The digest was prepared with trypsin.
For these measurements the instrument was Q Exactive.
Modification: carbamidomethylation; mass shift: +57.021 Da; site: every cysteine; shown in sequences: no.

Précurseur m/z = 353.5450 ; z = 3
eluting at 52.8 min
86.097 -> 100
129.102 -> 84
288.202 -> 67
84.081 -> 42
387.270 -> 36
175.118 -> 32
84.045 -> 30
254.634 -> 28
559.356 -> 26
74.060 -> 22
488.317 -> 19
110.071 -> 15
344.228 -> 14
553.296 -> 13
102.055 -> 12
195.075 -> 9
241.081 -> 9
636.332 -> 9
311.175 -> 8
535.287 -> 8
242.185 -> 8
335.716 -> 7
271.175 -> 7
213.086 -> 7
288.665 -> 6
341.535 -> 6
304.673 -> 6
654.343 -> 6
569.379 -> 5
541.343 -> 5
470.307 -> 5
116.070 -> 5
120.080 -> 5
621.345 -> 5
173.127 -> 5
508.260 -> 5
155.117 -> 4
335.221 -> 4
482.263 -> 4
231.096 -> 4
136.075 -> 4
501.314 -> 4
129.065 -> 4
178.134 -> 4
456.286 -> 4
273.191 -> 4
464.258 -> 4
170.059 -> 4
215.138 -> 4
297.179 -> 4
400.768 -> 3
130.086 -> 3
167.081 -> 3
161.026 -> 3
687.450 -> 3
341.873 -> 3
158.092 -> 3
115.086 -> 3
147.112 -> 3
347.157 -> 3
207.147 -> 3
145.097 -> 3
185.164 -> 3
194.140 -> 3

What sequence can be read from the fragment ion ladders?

The precursor, m/z 353.5450 with charge state 3+, has neutral mass 1057.613 Da.

Series: y; read from: C-terminus; start: water plus a proton (19.018):
y1 175.118: +156.100 = R
y2 288.202: +113.084 = L/I
y3 387.270: +99.068 = V
y4 488.317: +101.047 = T
y5 559.356: +71.039 = A
y6 687.450: +128.094 = K
Whole peptide (MH+) minus the last y ion: 371.17 = a gap that this step does not resolve

Result: {371.17}KATVLR, incomplete where a mass is shown. Each L may be isoleucine.

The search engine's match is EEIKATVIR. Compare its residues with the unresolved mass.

Gap 371.17 -> EEI (371.169)
Total: 1057.613 Da calculated, 1057.613 Da from the precursor.

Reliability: 99%
What each peak is: [(175.118, "y1"), (288.202, "y2"), (387.270, "y3"), (194.140, "y3 2+"), (488.317, "y4"), (559.356, "y5"), (687.450, "y6"), (344.228, "y6 2+"), (400.768, "y7 2+"), (158.092, "y1-NH3"), (271.175, "y2-NH3"), (470.307, "y4-H2O"), (541.343, "y5-H2O"), (335.221, "y6-H2O 2+"), (335.716, "y6-NH3 2+"), (456.286, "y8-H2O 2+"), (241.081, "b2-H2O"), (482.263, "b4-H2O"), (553.296, "b5-H2O"), (654.343, "b6-H2O"), (102.055, "a1"), (231.096, "a2"), (242.185, "int. IK"), (74.060, "imm(T)"), (84.045, "imm(E-H2O)"), (84.081, "imm(K-NH3)"), (86.097, "imm(L/I)")]